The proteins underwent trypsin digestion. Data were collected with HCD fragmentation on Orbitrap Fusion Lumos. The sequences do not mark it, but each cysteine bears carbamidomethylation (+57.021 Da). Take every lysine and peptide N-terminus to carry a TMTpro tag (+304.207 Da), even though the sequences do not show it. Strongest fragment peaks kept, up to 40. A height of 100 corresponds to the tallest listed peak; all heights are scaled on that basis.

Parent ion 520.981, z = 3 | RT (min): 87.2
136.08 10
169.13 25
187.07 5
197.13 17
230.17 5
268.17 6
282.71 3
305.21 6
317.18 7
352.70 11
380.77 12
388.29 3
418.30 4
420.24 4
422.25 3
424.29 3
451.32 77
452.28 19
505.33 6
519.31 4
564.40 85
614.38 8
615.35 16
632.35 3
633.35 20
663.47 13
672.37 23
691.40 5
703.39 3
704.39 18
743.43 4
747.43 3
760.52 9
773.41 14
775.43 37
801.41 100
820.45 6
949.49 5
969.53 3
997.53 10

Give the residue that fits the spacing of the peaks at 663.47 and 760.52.
The spacing of 97.05 matches proline (P), whose residue mass is 97.05.

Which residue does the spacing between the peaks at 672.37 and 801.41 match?
Between the peaks lies a gap of 129.04, matching glutamate (E), for which the residue mass is 129.04.

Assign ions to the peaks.
451.32,y1
564.40,y2
282.71,y2 2+
663.47,y3
760.52,y4
380.77,y4 2+
452.28,b1
615.35,b2
672.37,b3
801.41,b4
997.53,b6
424.29,a1
773.41,a4
969.53,a6
169.13,PV-CO internal
187.07,GE internal
197.13,PV internal
136.08,imm(Y)
305.21,whole tag

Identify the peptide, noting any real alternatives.
* FYGEPVIK	99%

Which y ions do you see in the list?
y1, y2, y3 and y4.

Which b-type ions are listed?
b1, b2, b3, b4 and b6.